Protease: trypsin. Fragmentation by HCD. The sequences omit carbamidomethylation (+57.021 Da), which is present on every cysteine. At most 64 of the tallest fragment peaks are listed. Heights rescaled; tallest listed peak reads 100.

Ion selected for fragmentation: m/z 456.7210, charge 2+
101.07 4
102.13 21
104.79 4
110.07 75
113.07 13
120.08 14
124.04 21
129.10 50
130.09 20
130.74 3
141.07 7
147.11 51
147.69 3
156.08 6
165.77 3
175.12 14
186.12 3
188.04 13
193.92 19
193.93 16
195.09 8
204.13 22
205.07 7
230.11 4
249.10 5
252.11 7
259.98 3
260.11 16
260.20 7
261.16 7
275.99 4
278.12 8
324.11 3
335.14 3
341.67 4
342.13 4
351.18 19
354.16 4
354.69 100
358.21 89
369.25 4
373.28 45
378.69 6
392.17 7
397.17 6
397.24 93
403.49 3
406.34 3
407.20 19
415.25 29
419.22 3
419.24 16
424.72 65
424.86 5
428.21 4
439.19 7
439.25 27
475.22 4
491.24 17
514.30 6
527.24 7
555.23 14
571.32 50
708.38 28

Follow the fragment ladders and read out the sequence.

Charge 2+ and m/z 456.7210 put the neutral mass of the precursor at 911.427 Da.

From the C-terminus, the y series, with water plus one proton (19.018) as its origin:
y1 147.11: +128.09 = K
y2 204.13: +57.02 = G
y3 261.16: +57.03 = G
y4 358.21: +97.05 = P
y(n) 514.30: +156.09 = tentatively R, or G + V, order unknown
y(n) 571.32: +57.02 = G
y(n) 708.38: +137.06 = H
The last y ion falls 204.05 short of MH+, which corresponds to tentatively G + M(+15.99), order unknown

b series from the N-terminal end, starting value H+ (1.007):
b2 205.07: +204.06 = tentatively G + M(+15.99), order unknown
b3 342.13: +137.06 = H
b(n) 555.23: +213.10 = tentatively N + V, order unknown

Reading, N- to C-terminus: <204.06>HG<156.09>PGGK (unresolved stretches are given as masses).

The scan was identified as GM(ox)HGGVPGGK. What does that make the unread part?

204.06 Da is GM(ox), whose residues add up to 204.057.
156.09 Da is GV, whose residues add up to 156.090.
Its calculated mass is 911.428 Da, and the precursor gives 911.427.

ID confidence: 99%
What each peak is:
110.07: imm H
129.10: y_1-18
130.09: y_1-17
141.07: b_2-64
147.11: y_1
186.12: y_2-18
195.09: internal-HG
204.13: y_2
205.07: b_2
252.11: internal-HGG
261.16: y_3
278.12: b_3-64
324.11: b_3-18
335.14: b_4-64
342.13: b_3
351.18: internal-HGGV
354.69: y_8^2
358.21: y_4
392.17: b_5-64
424.72: p-64^2
428.21: y_9^2
491.24: b_6-64
514.30: y_6
527.24: a_6
555.23: b_6
571.32: y_7
708.38: y_8